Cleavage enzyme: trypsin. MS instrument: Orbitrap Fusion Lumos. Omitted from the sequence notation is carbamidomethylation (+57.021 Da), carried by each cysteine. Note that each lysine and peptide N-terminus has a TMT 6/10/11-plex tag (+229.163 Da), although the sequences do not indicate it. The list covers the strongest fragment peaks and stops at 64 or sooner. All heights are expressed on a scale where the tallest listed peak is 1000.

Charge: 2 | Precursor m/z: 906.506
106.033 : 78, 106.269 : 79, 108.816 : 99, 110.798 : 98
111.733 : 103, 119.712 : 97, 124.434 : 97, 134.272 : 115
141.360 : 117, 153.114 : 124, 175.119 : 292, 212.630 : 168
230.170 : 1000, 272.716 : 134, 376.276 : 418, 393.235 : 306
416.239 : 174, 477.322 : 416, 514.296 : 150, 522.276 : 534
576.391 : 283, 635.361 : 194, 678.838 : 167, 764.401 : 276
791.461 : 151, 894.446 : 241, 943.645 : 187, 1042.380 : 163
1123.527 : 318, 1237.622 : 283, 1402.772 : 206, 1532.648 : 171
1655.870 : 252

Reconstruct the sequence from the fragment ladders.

The uncharged mass of the precursor at m/z 906.506 (2+) is 1810.997 Da.

Here is the y series, read from the C-terminus and starting from water plus a proton (19.018):
y1 376.276: +357.258 = K(+229.16)
y2 477.322: +101.046 = T
y3 576.391: +99.069 = V
What is left from the last y ion to MH+: 1235.61 = a stretch of undetermined residues

b series, read from the N-terminus, beginning at a proton (1.007):
b1 393.235: +392.228 = Y with the terminal +229.16
b2 522.276: +129.041 = E
b3 635.361: +113.085 = L/I
b4 764.401: +129.040 = E
b? 1123.527: +359.126 = a stretch of undetermined residues

Between the cleavages of b 1123.527 and y 576.391, by the precursor mass: 113.09 = L/I

Sequence with mass gaps: YELE[gap 359.126]LVTK. Mass does not tell L from I, so L stands for either.

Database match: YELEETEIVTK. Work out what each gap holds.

359.126: ETE, 359.133 by calculation
Whole peptide: calculated 1810.997 Da, measured 1810.997.

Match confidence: 0.99
Annotated peaks:
ion	m/z
tag ion	230.170
y1	376.276
b1	393.235
y2	477.322
b2	522.276
y3	576.391
b3	635.361
b4	764.401
b7	1123.527